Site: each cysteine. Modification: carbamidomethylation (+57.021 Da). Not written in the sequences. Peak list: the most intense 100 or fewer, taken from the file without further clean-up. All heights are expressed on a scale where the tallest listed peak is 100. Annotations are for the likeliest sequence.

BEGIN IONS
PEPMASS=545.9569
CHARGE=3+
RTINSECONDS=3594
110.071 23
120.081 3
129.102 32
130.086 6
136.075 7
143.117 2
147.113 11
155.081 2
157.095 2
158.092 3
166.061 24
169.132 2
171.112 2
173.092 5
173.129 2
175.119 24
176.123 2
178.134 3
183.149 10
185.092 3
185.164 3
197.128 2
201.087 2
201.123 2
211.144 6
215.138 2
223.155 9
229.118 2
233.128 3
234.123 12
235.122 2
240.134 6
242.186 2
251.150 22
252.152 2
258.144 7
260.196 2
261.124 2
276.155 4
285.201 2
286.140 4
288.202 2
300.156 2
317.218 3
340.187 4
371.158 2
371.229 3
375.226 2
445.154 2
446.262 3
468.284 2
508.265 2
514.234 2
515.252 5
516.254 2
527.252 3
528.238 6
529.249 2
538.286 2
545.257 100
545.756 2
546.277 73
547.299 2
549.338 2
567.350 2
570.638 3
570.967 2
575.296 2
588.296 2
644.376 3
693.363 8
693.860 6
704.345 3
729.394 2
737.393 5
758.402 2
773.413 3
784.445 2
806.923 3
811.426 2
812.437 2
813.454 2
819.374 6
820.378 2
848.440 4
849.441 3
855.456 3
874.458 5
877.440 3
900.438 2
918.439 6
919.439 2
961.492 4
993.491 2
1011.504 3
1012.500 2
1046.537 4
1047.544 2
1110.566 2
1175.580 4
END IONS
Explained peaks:
* 147.11 = y_1 +K
* 276.16 = y_2 +E
* 375.23 = y_3 +V
* 446.26 = y_4 +A
* 575.30 = y_5 +E
* 704.35 = y_6 +E
* 819.37 = y_7 +D
* 918.44 = y_8 +V
* 1046.54 = y_9 +K
* 1175.58 = y_10 +E
* 588.30 = y_10++
* 693.36 = y_12++ +PL
* 508.27 = y_13+++ +H
* 251.15 = b_2 +IH
* 129.10 = y_1-H2O
* 130.09 = y_1-NH3
* 258.14 = y_2-H2O
* 900.44 = y_8-H2O
* 515.25 = y_9-NH3++
* 223.16 = a_2
* 300.16 = EAV internal
* 340.19 = PLE internal
* 371.23 = LEK internal
* 445.15 = DEEA internal
* 468.28 = PLEK internal
* 567.35 = PLEKV internal
* 110.07 = H immonium
* 252.15 = b_2 isotope
* 693.86 = y_12++ isotope
* 820.38 = y_7 isotope
* 919.44 = y_8 isotope
* 1047.54 = y_9 isotope
Plausible peptides:
- IHPLEKVDEEAVEK [very high]
Modifications: none | Chemical formula: C72H118N18O25 | Precursor mass error: -1.6 ppm | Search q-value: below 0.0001 | Taxon: Mus musculus | Neutral mass: 1634.849 Da
Probable co-eluting peptide: MSTEEIVQR (2+), giving y_1 175.12, y_5 644.38, y_6 773.41, y_7 874.46, y_8 961.49

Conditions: Organism: Mus musculus. Digestion was done with trypsin. Instrument and fragmentation method: Orbitrap Exploris 480, HCD.